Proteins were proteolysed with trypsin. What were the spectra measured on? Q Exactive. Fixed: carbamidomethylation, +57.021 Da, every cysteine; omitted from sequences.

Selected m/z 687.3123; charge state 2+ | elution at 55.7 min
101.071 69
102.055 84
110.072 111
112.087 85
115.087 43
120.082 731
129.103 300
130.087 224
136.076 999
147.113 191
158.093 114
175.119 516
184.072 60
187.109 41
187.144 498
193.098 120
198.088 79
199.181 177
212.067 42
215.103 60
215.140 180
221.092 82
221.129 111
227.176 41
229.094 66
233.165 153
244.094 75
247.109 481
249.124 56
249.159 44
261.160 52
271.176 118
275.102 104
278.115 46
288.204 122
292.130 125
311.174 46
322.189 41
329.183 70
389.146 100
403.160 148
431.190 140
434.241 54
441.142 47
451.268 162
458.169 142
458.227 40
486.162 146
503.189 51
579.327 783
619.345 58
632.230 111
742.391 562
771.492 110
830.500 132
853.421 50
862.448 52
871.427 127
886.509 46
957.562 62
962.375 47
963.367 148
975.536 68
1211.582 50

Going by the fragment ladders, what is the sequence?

Precursor m/z 687.3123, charge 2+, neutral mass 1372.610 Da.

The y-ion series, read from the C-terminus, with a start of 19.018 (water plus a proton):
y1 175.119: +156.101 = R
y2 288.204: +113.085 = L/I
y3 451.268: +163.064 = Y
y 579.327: +128.059 = maybe Q, or A + G; order not shown
y 742.391: +163.064 = Y
y 871.427: +129.036 = E
End of the y ladder to MH+: 502.19 = a gap (residues unknown)

The b series is read from the N-terminus and starts from a proton (1.007):
b 275.102: +274.095 = a gap (residues unknown)
b 389.146: +114.044 = N
b 503.189: +114.043 = N
b 632.230: +129.041 = E

Combined: [274.095]NNEY[128.059]YLR. These steps give only the mass of each gap. Read L as L or I.

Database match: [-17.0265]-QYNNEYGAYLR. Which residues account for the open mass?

274.095 = [-17.0265]-QY (calculated 274.095)
128.059 = GA (calculated 128.059)
The whole peptide comes to 1372.605 Da, against 1372.610 measured.

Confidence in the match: 99%
Peak labels: 136.076 immonium Y; 579.327 y5; 742.391 y6; 175.119 y1; 247.109 a2; 451.268 y3; 486.162 b4-17; 871.427 y7; 292.130 YGA internal; 288.204 y2; 193.098 YG-28 internal; 271.176 y2-17; 158.093 y1-17; 632.230 b5; 275.102 b2; 389.146 b3; 112.087 immonium R-17; 102.055 immonium E; 221.092 YG internal; 244.094 NE internal; 101.071 immonium Q; 229.094 NN internal; 434.241 y3-17; 503.189 b4; 853.421 y7-18; 278.115 YN internal